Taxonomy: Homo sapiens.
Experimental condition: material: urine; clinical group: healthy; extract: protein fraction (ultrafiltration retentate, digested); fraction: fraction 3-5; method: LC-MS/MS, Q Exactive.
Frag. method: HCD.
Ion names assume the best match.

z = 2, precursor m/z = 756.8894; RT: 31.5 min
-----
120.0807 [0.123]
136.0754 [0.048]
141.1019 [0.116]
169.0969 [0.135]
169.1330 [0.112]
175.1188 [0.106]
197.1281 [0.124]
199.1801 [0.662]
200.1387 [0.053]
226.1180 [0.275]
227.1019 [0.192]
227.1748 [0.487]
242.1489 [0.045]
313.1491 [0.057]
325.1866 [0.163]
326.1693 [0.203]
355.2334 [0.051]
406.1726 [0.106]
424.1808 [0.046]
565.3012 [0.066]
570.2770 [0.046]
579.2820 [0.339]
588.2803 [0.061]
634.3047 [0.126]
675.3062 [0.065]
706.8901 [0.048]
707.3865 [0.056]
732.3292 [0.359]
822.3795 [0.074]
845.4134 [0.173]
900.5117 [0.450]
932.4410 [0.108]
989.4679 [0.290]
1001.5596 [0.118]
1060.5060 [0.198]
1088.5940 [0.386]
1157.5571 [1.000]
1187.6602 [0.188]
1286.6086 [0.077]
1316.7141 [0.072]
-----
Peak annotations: 136.0754 = immonium Y, 141.1019 = int PA-28, 169.0969 = int PA, 175.1188 = y(1), 199.1801 = a(2), 226.1180 = int PAG, 227.1019 = int Q(deam)P, 227.1748 = b(2), 313.1491 = int PAGS, 579.2820 = y(11)^2+, 588.2803 = y(4), 675.3062 = y(5), 732.3292 = y(6), 845.4134 = y(7), 932.4410 = y(8), 989.4679 = y(9), 1060.5060 = y(10), 1157.5571 = y(11), 1286.6086 = y(12)
Sequence: LLQ(deam)PAGSLGSYSYR, probability 90% or LLQPAGSLGSYSYR selected as M+1, probability 10%
Either deamidation, or the instrument picked a heavier isotope.
Elemental formula: C68H105N17O22 | Protein match: Prostaglandin-H2 D-isomerase (PTGDS, P41222) | Location: 95-108 | Taxon: Homo sapiens | Stretches of unproven order: Y11-Y13